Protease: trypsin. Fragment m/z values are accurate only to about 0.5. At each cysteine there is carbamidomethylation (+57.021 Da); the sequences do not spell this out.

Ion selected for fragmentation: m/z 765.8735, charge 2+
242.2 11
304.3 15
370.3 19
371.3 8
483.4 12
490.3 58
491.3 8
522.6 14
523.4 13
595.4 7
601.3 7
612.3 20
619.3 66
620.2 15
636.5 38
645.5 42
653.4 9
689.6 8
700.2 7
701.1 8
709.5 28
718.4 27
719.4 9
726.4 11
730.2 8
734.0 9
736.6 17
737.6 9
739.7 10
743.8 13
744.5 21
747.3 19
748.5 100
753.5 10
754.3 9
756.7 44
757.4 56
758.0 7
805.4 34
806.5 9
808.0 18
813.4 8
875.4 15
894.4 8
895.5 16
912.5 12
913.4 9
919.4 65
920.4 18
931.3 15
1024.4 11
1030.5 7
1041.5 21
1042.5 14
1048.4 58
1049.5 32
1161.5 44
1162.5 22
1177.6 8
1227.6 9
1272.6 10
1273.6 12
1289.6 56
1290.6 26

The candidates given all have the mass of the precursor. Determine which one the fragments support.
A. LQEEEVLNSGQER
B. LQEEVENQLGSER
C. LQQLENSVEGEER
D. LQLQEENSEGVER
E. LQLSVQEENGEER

Best fit: C
Compare the matched b and y ions: 8 for A, 8 for B, 20 for C, 10 for D and 8 for E.

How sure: 99%
Peaks accounted for:
242.2  b2
304.3  y2
370.3  b3
483.4  b4
490.3  y4
491.3  y4 iso1
595.4  b5-17
601.3  y5-18
612.3  b5
619.3  y5
620.2  y5 iso1
636.5  y11-18^2
645.5  y11^2
718.4  y6
719.4  y6 iso1
726.4  b6
756.7  parent-18^2
805.4  y7
806.5  y7 iso1
813.4  b7
894.4  b8-18
895.5  b8-17
912.5  b8
919.4  y8
920.4  y8 iso1
1024.4  b9-17
1030.5  y9-18
1041.5  b9
1042.5  b9 iso1
1048.4  y9
1049.5  y9 iso1
1161.5  y10
1162.5  y10 iso1
1227.6  b11
1272.6  y11-17
1289.6  y11
1290.6  y11 iso1